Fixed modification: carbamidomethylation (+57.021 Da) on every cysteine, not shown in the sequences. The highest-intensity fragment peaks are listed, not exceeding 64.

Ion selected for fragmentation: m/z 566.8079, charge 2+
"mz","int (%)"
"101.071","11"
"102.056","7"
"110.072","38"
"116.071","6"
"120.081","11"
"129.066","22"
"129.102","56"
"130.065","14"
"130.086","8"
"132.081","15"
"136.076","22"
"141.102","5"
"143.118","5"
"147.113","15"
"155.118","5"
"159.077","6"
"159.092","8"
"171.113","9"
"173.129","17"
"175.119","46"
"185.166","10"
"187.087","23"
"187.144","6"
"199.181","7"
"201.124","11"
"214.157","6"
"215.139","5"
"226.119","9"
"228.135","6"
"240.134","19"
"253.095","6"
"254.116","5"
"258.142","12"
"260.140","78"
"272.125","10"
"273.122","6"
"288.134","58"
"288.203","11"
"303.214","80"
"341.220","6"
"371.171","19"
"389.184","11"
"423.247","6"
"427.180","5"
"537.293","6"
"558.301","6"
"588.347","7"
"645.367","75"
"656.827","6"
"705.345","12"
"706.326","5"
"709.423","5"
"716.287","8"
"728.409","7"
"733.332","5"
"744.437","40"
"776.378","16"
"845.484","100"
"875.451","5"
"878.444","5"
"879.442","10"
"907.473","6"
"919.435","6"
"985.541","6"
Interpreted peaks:
101.07 → int. GA-CO
129.07 → int. GA
143.12 → int. AV-CO
159.09 → imm. W
171.11 → int. AV
173.13 → int. TV-CO
175.12 → y1
201.12 → int. TV
228.14 → int. VGA
260.14 → a2
288.13 → b2
303.21 → y2
371.17 → b3-H2O
389.18 → b3
423.25 → y8 2+
558.30 → precursor-NH3 2+
588.35 → y5
645.37 → y6
744.44 → y7
845.48 → y8
Peptide candidates: {"TWTVGAVDKR": "99%"}
Formula: C50H81N15O15 | Precursor error: -2.1 ppm | Intensity explained: 57% | Bonds covered: 6 of 9 | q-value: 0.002 | Measured neutral mass: 1131.601 Da | Residues the ladder does not order: T1-W2, A6-D8

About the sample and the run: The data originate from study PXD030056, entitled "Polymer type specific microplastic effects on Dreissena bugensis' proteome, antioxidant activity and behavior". Sample from Dreissena rostriformis bugensis. Sample details: material: digestive gland. Digested with trypsin. Measurements were performed with Q Exactive HF-X as the instrument.